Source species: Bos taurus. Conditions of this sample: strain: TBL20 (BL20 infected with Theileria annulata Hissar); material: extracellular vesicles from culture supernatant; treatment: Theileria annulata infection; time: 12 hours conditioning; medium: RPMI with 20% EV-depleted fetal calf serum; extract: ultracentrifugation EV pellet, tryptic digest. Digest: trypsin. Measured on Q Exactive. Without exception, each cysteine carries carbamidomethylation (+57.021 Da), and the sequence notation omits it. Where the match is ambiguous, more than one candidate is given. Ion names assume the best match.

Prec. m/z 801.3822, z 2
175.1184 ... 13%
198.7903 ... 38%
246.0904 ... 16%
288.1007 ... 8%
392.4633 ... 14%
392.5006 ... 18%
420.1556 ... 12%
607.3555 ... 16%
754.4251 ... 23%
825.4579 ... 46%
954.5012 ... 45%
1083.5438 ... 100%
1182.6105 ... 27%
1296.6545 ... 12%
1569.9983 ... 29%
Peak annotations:
175.1184 → y1
607.3555 → y5
754.4251 → y6
825.4579 → y7
954.5012 → y8
1083.5438 → y9
1182.6105 → y10
1296.6545 → y11
420.1556 → b4
288.1007 → b3-H2O
246.0904 → internal MN
Sequence: SSMNVEEAFFTLAR 99%
PTMs: none | Formula: C70H108N18O23S | Theoretical neutral mass: 1600.7555 Da | Error: -3.6 ppm | Share of listed intensity explained: 76% | Bonds covered: 8 of 13 | Organism: Bos taurus | Observed mass: 1600.750 Da | Residues whose order the peaks leave open: S1-M3, F10-A13